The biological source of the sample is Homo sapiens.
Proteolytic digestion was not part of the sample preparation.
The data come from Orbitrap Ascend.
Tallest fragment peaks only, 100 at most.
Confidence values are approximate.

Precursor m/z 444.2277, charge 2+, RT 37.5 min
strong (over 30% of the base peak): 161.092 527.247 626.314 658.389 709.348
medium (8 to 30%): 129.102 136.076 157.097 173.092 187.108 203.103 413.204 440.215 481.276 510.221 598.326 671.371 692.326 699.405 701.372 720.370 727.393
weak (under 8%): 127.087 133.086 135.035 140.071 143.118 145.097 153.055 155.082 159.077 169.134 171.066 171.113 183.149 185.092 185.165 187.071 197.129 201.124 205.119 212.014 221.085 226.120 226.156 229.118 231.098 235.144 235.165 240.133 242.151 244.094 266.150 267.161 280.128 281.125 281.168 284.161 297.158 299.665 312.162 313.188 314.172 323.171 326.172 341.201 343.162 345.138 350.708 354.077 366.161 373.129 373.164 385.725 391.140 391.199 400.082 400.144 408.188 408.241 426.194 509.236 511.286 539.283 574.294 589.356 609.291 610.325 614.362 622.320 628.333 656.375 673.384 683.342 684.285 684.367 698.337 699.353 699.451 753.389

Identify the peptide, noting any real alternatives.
{"SPVENVTAA": "99%"}

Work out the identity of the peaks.
157.097 = a2, 161.092 = y2, 185.092 = b2, 266.150 = b3-18, 284.161 = b3, 326.172 = internal PVE, 343.162 = internal VEN, 413.204 = b4, 440.215 = internal PVEN, 509.236 = b5-18, 510.221 = b5-17, 527.247 = b5, 539.283 = internal PVENV, 609.291 = b6-17, 626.314 = b6, 709.348 = b7-18

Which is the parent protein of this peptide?
N-acetyltransferase ESCO1 (ESCO1, Q5FWF5), residues 523 to 531.

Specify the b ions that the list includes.
b2, b3, b4, b5 and b6.

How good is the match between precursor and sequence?
Compared with the calculated m/z (444.2271), the error amounts to +1.4 ppm.